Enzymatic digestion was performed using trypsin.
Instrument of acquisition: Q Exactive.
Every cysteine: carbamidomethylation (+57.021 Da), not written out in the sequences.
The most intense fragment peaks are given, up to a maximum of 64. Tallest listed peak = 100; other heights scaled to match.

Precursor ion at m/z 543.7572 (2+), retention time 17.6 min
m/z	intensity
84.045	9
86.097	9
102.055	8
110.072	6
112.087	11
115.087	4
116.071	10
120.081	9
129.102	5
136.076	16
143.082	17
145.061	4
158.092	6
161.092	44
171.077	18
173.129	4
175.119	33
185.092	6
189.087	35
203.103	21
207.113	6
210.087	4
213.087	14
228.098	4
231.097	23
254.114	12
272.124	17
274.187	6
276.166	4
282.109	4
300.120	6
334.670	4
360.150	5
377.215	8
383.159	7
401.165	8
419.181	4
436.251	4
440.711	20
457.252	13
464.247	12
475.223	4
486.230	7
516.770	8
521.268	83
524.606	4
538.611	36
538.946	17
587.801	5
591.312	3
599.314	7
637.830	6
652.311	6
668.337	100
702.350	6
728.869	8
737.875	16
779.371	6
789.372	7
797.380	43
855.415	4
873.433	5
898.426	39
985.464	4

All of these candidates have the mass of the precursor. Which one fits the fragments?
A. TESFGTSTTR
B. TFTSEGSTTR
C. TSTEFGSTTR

Answer: C
b and y ions with a match: 6 for A, 6 for B and 12 for C.

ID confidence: 99%
Peaks accounted for: y1 at 175.119, y2 at 276.166, y3 at 377.215, y4 at 464.247, y5 at 521.268, y6 at 668.337, y6(2+) at 334.670, y7 at 797.380, y8 at 898.426, y9 at 985.464, b2 at 189.087, b4 at 419.181, y1-17 at 158.092, y7-18 at 779.371, y8-18(2+) at 440.711, b2-18 at 171.077, b3-18 at 272.124, b4-18 at 401.165, a2 at 161.092, internal GS at 145.061, internal TT-18 at 185.092, internal TT at 203.103, internal TE-18 at 213.087, internal TE at 231.097, immonium E-18 at 84.045, immonium E at 102.055, immonium R-17 at 112.087, immonium F at 120.081